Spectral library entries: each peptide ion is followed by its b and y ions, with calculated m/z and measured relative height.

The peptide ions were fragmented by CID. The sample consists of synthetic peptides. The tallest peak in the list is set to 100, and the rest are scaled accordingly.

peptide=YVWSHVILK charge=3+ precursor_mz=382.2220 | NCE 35
147.113:1 <y1>; 187.144:1 <y3++>; 260.197:1 <y2>; 263.139:11 <b2>; 305.208:2 <y5++>
337.158:1 <b5++>; 348.724:4 <y6++>; 373.281:3 <y3>; 386.692:1 <b6++>; 441.763:100 <y7++>
449.218:1 <b3>; 472.349:1 <y4>; 491.298:7 <y8++>; 499.777:1 <b8++>; 536.250:1 <b4>
609.408:2 <y5>; 673.309:1 <b5>; 696.440:1 <y6>; 772.378:1 <b6>; 882.520:1 <y7>
885.462:1 <b7>

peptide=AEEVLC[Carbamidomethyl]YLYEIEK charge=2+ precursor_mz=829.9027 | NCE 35
276.155:4 <y2>; 330.130:10 <b3>; 389.239:11 <y3>; 397.718:1 <y6++>; 429.198:16 <b4>
479.250:1 <y7++>; 518.282:30 <y4>; 542.282:18 <b5>; 559.265:2 <y8++>; 615.807:2 <y9++>
665.342:1 <y10++>; 681.345:60 <y5>; 702.313:16 <b6>; 729.863:14 <y11++>; 794.384:30 <y12++>
794.429:30 <y6>; 865.376:14 <b7>; 957.493:46 <y7>; 978.460:37 <b8>; 1117.523:100 <y8>
1141.523:25 <b9>; 1230.608:60 <y9>; 1270.566:14 <b10>; 1329.676:14 <y10>; 1383.650:11 <b11>
1458.719:5 <y11>; 1512.693:8 <b12>

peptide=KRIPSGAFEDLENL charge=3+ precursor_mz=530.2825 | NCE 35
246.145:7 <y2>; 285.203:1 <b2>; 320.200:1 <b6++>; 355.719:1 <b7++>; 375.187:2 <y3>
398.287:1 <b3>; 429.253:2 <b8++>; 488.271:1 <y4>; 493.775:2 <b9++>; 495.340:1 <b4>
551.288:7 <b10++>; 582.372:1 <b5>; 603.298:1 <y5>; 607.830:18 <b11++>; 639.394:1 <b6>
672.351:37 <b12++>; 710.431:1 <b7>; 729.373:100 <b13++>; 732.341:1 <y6>; 857.499:1 <b8>
879.409:1 <y7>; 950.447:1 <y8>; 986.542:1 <b9>; 1101.569:1 <b10>; 1191.553:1 <y11>
1214.653:1 <b11>

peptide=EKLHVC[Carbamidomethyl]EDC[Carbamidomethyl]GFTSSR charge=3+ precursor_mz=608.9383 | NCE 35
175.095:1 <y3++>; 175.119:1 <y1>; 186.118:1 <b3++>; 225.619:1 <y4++>; 258.145:1 <b2>
262.151:3 <y2>; 299.153:2 <y5++>; 304.182:1 <b5++>; 349.183:16 <y3>; 371.229:3 <b3>
384.197:1 <b6++>; 407.679:14 <y7++>; 450.231:56 <y4>; 465.193:4 <y8++>; 506.232:15 <b8++>
508.288:9 <b4>; 529.714:3 <y9++>; 586.247:16 <b9++>; 597.299:100 <y5>; 607.356:1 <b5>
609.729:1 <y10++>; 614.758:1 <b10++>; 654.321:44 <y6>; 659.264:16 <y11++>; 688.292:16 <b11++>
727.793:15 <y12++>; 767.387:4 <b6>; 782.332:1 <b13++>; 784.335:19 <y13++>; 814.351:24 <y7>
825.848:2 <b14++>; 848.383:2 <y14++>; 896.429:2 <b7>; 929.378:11 <y8>; 1011.456:3 <b8>
1058.421:5 <y9>; 1171.487:1 <b9>; 1218.451:1 <y10>; 1228.509:1 <b10>; 1317.520:1 <y11>
1375.577:1 <b11>

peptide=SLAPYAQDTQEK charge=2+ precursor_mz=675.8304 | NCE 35
201.123:2 <b2>; 272.160:7 <b3>; 276.155:1 <y2>; 369.213:1 <b4>; 374.677:1 <y6++>
404.214:1 <y3>; 410.196:1 <y7++>; 491.727:1 <y8++>; 505.262:3 <y4>; 532.277:2 <b5>
540.254:100 <y9++>; 575.772:62 <y10++>; 603.314:4 <b6>; 620.289:4 <y5>; 632.314:1 <y11++>
731.372:2 <b7>; 748.347:6 <y6>; 819.384:6 <y7>; 846.399:1 <b8>; 947.447:1 <b9>
982.448:2 <y8>; 1075.505:1 <b10>; 1079.500:36 <y9>; 1150.537:5 <y10>; 1204.548:2 <b11>

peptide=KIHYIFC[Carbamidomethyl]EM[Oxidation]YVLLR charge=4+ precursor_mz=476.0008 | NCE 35
144.605:1 <y2++>; 175.119:2 <y1>; 181.441:1 <b4+++>; 190.126:1 <b3++>; 201.147:1 <y3++>
219.136:1 <b5+++>; 242.186:1 <b2>; 250.681:5 <y4++>; 268.159:1 <b6+++>; 288.203:12 <y2>
321.502:1 <b7+++>; 328.200:3 <b5++>; 332.213:5 <y5++>; 364.516:1 <b8+++>; 379.245:1 <b3>
401.287:100 <y3>; 405.731:4 <y6++>; 467.883:10 <b10+++>; 470.252:2 <y7++>; 500.355:38 <y4>
500.905:38 <b11+++>; 538.600:2 <b12+++>; 542.309:1 <b4>; 546.271:10 <b8++>; 576.295:1 <b13+++>
591.634:2 <y13+++>; 619.788:62 <b9++>; 623.802:2 <y9++>; 655.393:1 <b5>; 663.419:22 <y5>
680.344:1 <y10++>; 701.320:75 <b10++>; 750.854:11 <b11++>; 802.461:1 <b6>; 807.396:2 <b12++>
810.454:1 <y6>; 830.405:1 <y12++>; 863.938:1 <b13++>; 939.497:1 <y7>; 962.492:1 <b7>
1246.596:1 <y9>

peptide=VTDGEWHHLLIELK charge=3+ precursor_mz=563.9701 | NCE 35
195.123:1 <y3++>; 201.123:5 <b2>; 251.665:1 <y4++>; 260.197:9 <y2>; 308.207:1 <y5++>
316.150:1 <b3>; 373.172:1 <b4>; 389.239:1 <y3>; 413.180:1 <b7++>; 433.279:3 <y7++>
481.709:2 <b8++>; 501.808:5 <y8++>; 502.214:5 <b5>; 502.324:5 <y4>; 538.251:3 <b9++>
594.793:9 <b10++>; 594.848:9 <y9++>; 615.408:3 <y5>; 651.336:5 <b11++>; 659.369:2 <y10++>
687.880:20 <y11++>; 688.294:20 <b6>; 715.857:39 <b12++>; 728.492:2 <y6>; 745.394:100 <y12++>
772.399:3 <b13++>; 795.917:48 <y13++>; 825.353:1 <b7>; 865.551:2 <y7>; 962.411:1 <b8>
1002.609:1 <y8>; 1188.580:1 <b10>; 1188.689:1 <y9>

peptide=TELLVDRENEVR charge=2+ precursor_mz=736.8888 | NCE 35
231.098:7 <b2>; 274.187:17 <y2>; 344.182:11 <b3>; 401.712:66 <y6++>; 403.230:3 <y3>
414.235:1 <b7++>; 457.266:5 <b4>; 459.225:3 <y7++>; 508.760:3 <y8++>; 517.273:15 <y4>
556.334:4 <b5>; 565.302:4 <y9++>; 600.299:5 <b10++>; 621.844:100 <y10++>; 646.315:11 <y5>
649.833:3 <b11++>; 671.361:6 <b6>; 686.365:2 <y11++>; 802.417:19 <y6>; 827.462:4 <b7>
917.444:1 <y7>; 956.505:17 <b8>; 1016.512:1 <y8>; 1070.548:7 <b9>; 1129.596:1 <y9>
1199.590:39 <b10>; 1242.680:1 <y10>; 1298.659:25 <b11>; 1371.723:1 <y11>